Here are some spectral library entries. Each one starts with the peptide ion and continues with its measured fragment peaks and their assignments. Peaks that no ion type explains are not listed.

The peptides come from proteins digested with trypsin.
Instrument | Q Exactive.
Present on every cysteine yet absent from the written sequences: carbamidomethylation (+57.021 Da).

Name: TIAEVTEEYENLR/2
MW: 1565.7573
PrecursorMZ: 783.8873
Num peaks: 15
173.09 61 internal AE-CO
173.13 63 internal VT-CO
175.12 866 y1+
185.13 134 internal IA
187.14 975 a2+
201.09 268 internal AE
201.12 255 internal VT
215.14 529 b2+
286.17 64 b3+
300.15 119 internal AEV
694.34 126 y5+
823.39 60 y6+
1053.48 999 y8+
1152.54 263 y9+
1352.63 562 y11+
Assignment confidence: 99%

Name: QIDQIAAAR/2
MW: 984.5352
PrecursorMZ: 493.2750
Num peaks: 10
175.12 425 y1+
214.15 349 a2+
244.09 129 internal DQ
317.19 58 y3+
357.17 68 b3+
388.23 999 y4+
484.26 715 prec-H2O++
501.31 381 y5+
629.37 245 y6+
744.40 877 y7+
Assignment confidence: 99%

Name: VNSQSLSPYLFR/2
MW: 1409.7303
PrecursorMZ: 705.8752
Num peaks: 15
175.12 316 y1+
186.12 30 a2+
197.09 70 b2-NH3+
201.12 104 internal SL
202.08 30 internal NS
214.12 465 b2+
216.10 181 internal SQ
301.15 136 b3+
322.19 67 y2+
695.38 964 y5+
782.42 999 y6+
895.50 472 y7+
982.53 849 y8+
1110.59 148 y9+
1197.62 557 y10+
Assignment confidence: 99%

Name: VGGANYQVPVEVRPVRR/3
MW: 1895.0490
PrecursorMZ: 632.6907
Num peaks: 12
157.10 63 b2+
175.12 855 y1+
214.12 305 b3+
382.17 129 b5-NH3+
554.34 999 y9++
603.87 443 y10++
659.39 144 y11-NH3++
667.90 801 y11++
740.43 61 y12-H2O++
749.43 450 y12++
806.46 217 y13++
806.95 281 y13++ isotope
Assignment confidence: 99%

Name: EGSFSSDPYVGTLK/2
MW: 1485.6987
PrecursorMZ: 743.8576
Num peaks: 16
147.11 94 y1+
187.07 29 b2+
207.11 188 internal SF-CO
235.11 95 internal SF
256.09 176 b3-H2O+
274.10 157 b3+
400.25 48 y4-H2O+
403.16 50 b4-H2O+
418.26 331 y4+
490.19 98 b5-H2O+
517.33 123 y5+
777.44 999 y7+
892.47 151 y8+
979.50 371 y9+
1066.53 429 y10+
1213.60 52 y11+
Assignment confidence: 99%